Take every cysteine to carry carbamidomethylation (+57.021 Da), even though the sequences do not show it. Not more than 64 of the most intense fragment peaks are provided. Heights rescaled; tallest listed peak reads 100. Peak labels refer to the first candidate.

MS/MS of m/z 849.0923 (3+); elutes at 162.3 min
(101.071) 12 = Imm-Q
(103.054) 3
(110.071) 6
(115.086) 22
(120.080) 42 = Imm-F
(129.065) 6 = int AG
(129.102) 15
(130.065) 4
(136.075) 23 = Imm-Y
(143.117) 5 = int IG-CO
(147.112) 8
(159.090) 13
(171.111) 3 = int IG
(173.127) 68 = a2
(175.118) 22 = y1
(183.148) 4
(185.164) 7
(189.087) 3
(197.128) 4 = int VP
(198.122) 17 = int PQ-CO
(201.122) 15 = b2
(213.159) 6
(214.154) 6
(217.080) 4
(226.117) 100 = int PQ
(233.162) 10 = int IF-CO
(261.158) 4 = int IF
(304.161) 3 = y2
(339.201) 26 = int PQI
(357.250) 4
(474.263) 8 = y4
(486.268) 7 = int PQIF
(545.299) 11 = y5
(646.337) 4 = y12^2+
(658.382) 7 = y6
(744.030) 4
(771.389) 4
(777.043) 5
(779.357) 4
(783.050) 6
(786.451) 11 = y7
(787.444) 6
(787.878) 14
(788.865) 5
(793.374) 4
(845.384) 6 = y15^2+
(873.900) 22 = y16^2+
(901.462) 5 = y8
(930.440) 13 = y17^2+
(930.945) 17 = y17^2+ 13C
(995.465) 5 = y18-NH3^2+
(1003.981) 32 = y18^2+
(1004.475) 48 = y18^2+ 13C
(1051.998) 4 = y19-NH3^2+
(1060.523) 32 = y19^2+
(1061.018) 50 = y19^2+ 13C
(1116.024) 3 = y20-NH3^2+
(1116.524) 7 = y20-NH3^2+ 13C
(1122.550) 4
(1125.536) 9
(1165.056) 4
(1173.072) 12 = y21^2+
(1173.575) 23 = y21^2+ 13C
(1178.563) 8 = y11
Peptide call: TVPQIFIGDNFIGGYDQLAGLER plus a sodium ion in place of a proton (+21.982 Da), site not determined
Match confidence: 0.90
Observed mass: 2544.255 Da

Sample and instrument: The digest was prepared with trypsin. These are HCD spectra acquired on Q Exactive.